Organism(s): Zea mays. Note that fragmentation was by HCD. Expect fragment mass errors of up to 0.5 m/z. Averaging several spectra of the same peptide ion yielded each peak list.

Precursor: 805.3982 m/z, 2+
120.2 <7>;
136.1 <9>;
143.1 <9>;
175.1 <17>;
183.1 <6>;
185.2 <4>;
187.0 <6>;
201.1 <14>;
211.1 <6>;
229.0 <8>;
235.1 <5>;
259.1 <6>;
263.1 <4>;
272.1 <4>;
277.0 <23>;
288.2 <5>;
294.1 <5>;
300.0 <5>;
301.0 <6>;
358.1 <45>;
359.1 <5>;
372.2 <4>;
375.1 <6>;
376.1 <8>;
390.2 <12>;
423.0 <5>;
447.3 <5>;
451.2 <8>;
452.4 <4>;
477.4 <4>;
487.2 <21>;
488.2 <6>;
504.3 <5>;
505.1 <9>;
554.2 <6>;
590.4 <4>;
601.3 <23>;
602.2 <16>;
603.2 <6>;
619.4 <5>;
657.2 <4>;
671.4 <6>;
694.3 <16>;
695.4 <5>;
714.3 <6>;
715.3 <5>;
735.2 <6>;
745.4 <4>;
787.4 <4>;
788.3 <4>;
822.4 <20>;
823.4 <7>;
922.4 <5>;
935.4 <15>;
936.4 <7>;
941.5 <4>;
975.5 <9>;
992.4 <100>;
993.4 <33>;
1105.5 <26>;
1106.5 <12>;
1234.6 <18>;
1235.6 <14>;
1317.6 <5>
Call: EVM(+15.99)ELGLQNEYLR [99%]
PTMs: oxidation on M3 | Formula: C69H112N18O24S | Bond coverage: 10 of 12 | Order not fixed by the main ion series: E1-V2, N9-E10
Peak identities:
992.4: y8
358.1: b3-H2O
993.4: y8 13C
1105.5: y9
487.2: b4-H2O
822.4: y6
1234.6: y10
175.1: y1
694.3: y5
935.4: y7
1235.6: y10 13C
201.1: a2
1106.5: y9 13C
505.1: b4
975.5: y8-NH3
136.1: imm(Y)
451.2: y3
376.1: b3
229.0: b2
936.4: y7 13C
823.4: y6 13C
211.1: b2-H2O
488.2: b4-H2O 13C
695.4: y5 13C
359.1: b3-H2O 13C
288.2: y2
657.2: b6-H2O
788.3: b7